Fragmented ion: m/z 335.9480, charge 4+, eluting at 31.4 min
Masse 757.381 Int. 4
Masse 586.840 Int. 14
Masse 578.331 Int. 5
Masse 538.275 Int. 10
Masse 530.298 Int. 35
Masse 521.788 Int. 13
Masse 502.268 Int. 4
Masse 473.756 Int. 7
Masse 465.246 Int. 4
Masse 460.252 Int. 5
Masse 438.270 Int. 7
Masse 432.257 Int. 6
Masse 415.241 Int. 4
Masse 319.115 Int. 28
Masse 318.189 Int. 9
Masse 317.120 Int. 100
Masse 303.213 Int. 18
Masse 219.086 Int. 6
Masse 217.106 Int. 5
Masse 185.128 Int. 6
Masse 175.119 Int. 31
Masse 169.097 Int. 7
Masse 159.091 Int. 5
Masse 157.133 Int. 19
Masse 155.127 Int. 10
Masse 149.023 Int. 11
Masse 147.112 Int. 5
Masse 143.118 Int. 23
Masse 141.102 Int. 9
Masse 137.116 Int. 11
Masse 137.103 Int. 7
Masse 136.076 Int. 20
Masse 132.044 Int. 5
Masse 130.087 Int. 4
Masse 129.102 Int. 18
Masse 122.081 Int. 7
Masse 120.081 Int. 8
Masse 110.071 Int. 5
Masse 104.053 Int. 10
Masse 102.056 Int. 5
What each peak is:
102.056: imm(E)
141.102: a2
169.097: b2
175.119: y1
303.213: y2
415.241: y10+++
432.257: y3
465.246: y7-NH3++
473.756: y7++
521.788: y8-NH3++
530.298: y8++
578.331: y9-NH3++
586.840: y9++
Possible sequences:
* PALIRETQEKR	high, 99%
Formula: C57H101N19O18
Monoisotopic mass: 1339.7572 Da
Explained intensity: 31%
From protein: Serine--tRNA ligase, cytoplasmic (SARS1, P49591)
Observed mass: 1339.763 Da

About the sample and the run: The sample was taken from Homo sapiens. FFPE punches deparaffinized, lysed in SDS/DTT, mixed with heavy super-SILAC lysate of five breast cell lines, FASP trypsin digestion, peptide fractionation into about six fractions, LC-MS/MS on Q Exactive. Sample conditions: material: breast tumour tissue (FFPE) spiked with super-SILAC mix. The spectra were recorded with HCD fragmentation.